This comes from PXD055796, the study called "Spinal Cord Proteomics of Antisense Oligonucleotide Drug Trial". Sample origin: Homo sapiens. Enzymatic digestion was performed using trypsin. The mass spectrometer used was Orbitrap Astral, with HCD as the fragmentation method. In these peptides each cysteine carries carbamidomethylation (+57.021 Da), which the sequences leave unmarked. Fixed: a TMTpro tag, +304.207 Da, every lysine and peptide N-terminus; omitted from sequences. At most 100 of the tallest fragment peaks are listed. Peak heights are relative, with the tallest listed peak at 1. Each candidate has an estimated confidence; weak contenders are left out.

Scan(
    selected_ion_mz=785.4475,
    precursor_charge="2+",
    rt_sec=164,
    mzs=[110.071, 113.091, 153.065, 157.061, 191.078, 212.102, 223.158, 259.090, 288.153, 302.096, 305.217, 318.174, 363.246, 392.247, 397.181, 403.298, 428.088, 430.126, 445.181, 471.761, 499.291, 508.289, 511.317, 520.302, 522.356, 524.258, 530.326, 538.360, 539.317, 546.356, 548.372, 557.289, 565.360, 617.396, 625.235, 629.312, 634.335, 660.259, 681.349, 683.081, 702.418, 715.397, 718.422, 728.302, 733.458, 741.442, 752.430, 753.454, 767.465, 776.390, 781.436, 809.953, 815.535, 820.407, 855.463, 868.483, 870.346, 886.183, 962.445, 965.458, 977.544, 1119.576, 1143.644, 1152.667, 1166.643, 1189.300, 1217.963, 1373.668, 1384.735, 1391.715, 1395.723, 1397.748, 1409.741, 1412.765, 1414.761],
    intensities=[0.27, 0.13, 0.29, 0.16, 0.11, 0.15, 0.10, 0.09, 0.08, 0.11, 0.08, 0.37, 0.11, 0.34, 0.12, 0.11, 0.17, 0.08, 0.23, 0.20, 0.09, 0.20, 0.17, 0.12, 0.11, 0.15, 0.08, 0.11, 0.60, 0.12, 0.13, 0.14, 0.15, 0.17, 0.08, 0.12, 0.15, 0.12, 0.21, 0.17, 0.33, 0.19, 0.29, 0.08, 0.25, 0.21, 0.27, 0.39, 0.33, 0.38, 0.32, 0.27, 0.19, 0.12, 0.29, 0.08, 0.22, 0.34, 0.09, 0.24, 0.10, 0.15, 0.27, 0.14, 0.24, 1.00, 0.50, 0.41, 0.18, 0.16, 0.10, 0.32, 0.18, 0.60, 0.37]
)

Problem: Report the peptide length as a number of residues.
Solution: Number of residues: 8.

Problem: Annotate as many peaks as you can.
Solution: 110.071 = imm H, 305.217 = cleaved tag, 392.247 = b1, 511.317 = a2, 539.317 = b2, 565.360 = y2, 702.418 = y3, 781.436 = b4, 868.483 = b5, 1119.576 = b7

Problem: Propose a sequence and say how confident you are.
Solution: SFLESHNK (98%)

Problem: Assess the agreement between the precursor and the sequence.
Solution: The calculated m/z is 785.4477, so the error is -0.2 ppm.

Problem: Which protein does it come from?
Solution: Astrocytic phosphoprotein PEA-15 (PEA15, Q15121), residues 47 to 54.

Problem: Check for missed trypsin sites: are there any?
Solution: Count: 0.

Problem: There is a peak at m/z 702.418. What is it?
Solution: m/z 702.418, ion y3, the last 3 residues (HNK), charge 1+.